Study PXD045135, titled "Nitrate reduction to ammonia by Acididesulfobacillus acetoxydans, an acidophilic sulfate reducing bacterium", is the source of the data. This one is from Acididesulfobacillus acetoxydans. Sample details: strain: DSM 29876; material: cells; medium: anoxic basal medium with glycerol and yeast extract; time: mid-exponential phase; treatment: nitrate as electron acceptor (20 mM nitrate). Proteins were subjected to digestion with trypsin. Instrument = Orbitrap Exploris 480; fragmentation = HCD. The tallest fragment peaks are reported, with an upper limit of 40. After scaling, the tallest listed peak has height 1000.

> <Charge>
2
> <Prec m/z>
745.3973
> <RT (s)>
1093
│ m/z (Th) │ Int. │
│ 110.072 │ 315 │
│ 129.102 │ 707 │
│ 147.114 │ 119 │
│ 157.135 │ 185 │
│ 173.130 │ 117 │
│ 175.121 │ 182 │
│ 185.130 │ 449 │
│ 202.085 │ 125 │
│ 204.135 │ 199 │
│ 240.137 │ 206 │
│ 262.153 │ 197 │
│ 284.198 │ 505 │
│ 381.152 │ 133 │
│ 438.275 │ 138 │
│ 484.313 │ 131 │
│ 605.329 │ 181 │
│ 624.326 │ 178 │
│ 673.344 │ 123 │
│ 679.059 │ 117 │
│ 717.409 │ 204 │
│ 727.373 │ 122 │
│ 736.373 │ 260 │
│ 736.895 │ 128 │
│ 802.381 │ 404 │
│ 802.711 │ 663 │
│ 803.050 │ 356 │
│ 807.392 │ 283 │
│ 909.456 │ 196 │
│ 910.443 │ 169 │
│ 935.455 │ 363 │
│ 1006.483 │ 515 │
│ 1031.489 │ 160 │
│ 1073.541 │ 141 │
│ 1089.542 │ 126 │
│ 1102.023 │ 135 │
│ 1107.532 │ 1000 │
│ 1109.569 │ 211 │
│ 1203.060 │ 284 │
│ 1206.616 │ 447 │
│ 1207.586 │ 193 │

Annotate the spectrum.
175.121 is y1 +R | 262.153 is y2 +S | 605.329 is y5 +ETI | 807.392 is y7 +SD | 935.455 is y8 +Q | 1006.483 is y9 +A | 1107.532 is y10 +T | 1206.616 is y11 +V | 185.130 is b2 +AL | 284.198 is b3 +V | 484.313 is b5 +VT | 1089.542 is y10-H2O | 157.135 is a2 | 736.895 is precursor-NH3++

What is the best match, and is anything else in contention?
ALVVTAQSDETISR
Certainty: 99%

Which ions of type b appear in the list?
b2, b3 and b5.

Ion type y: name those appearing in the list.
y1, y2, y5, y7, y8, y9, y10 and y11.

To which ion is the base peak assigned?
Ion y10 is the peak at m/z 1107.532: the last 10 residues (TAQSDETISR), charge 1+.

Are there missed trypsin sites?
Zero.